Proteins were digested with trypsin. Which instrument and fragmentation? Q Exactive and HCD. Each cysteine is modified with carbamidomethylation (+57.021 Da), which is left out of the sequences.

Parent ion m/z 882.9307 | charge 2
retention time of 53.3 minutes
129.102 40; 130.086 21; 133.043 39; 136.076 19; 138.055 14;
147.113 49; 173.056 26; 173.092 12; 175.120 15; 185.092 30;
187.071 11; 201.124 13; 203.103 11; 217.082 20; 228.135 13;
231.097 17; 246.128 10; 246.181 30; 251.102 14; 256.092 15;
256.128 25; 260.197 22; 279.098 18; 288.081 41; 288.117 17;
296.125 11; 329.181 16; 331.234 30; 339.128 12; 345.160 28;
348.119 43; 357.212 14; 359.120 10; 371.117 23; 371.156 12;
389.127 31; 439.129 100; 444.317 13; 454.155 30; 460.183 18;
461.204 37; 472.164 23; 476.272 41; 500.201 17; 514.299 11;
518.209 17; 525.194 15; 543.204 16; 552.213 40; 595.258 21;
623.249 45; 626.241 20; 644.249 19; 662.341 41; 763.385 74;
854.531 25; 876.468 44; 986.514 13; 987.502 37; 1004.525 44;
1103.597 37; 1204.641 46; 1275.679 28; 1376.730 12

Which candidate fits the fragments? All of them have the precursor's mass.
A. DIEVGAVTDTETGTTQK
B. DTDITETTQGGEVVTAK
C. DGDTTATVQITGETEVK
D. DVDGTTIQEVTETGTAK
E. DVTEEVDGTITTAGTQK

It's C: DGDTTATVQITGETEVK. How many b and y ions does each candidate match? 1 for A, 2 for B, 14 for C, 1 for D and 1 for E.

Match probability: 99%
Annotation: 147.113 [y_1]; 246.181 [y_2]; 476.272 [y_4]; 662.341 [y_6]; 763.385 [y_7]; 876.468 [y_8]; 1004.525 [y_9]; 1103.597 [y_10]; 1204.641 [y_11]; 1275.679 [y_12]; 1376.730 [y_13]; 173.056 [b_2]; 288.081 [b_3]; 389.127 [b_4]; 129.102 [y_1-H2O]; 130.086 [y_1-NH3]; 357.212 [y_3-H2O]; 986.514 [y_9-H2O]; 987.502 [y_9-NH3]; 371.117 [b_4-H2O]; 472.164 [b_5-H2O]; 543.204 [b_6-H2O]; 644.249 [b_7-H2O]; 173.092 [int TA]; 185.092 [int TT-H2O]; 187.071 [int GE]; 201.124 [int TV]; 203.103 [int TT]; 217.082 [int DT]; 228.135 [int VQ]; 231.097 [int ET]; 288.117 [int TGE]; 329.181 [int TVQ]